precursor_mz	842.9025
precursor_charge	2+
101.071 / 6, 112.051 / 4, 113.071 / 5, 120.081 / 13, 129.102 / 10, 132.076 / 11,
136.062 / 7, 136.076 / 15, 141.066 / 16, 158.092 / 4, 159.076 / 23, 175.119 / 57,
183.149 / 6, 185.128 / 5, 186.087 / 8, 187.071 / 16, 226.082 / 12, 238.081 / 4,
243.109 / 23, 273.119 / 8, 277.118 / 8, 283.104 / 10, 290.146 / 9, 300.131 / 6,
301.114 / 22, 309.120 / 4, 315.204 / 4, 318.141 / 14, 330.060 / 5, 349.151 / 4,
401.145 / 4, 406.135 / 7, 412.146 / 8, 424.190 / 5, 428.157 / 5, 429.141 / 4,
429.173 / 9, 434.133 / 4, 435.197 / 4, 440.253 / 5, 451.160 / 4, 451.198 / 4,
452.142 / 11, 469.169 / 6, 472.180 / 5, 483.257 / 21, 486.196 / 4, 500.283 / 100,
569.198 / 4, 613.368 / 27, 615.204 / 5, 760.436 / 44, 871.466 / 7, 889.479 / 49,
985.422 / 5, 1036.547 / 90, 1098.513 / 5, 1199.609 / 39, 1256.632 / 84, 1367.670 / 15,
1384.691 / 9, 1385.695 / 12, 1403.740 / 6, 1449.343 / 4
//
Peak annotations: Q immonium = 101.071; F immonium = 120.081; Y immonium = 136.076; y1-NH3 = 158.092; a2 = 159.076; y1 = 175.119; internal-AN = 186.087; b2 = 187.071; internal-NQ = 243.109; a3 = 273.119; internal-FE = 277.118; b3-H2O = 283.104; y2 = 290.146; internal-NQG = 300.131; b3 = 301.114; internal-QGY = 349.151; b4-NH3 = 412.146; internal-FEF = 424.190; b4 = 429.173; b5-NH3 = 469.169; y4-NH3 = 483.257; b5 = 486.196; y4 = 500.283; y5 = 613.368; y6 = 760.436; y7-H2O = 871.466; y7 = 889.479; y8 = 1036.547; y9 = 1199.609; y10 = 1256.632; y11-NH3 = 1367.670; y11 = 1384.691; y11 iso1 = 1385.695
Match: N(+0.98)ANQGYFEFLPIDR
Est. probability: 80%
Close rivals: NAN(+0.98)QGYFEFLPIDR (confidence 15%)
Positional isomers that this scan does not fully resolve.

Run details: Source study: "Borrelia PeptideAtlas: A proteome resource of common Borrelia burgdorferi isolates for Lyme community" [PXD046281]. Sampled organism(s): Borreliella burgdorferi. Sample details: run type: fraction series; strain: B31-5A4; extract: total proteome, high pH reversed-phase fractionation; fraction: fraction 2.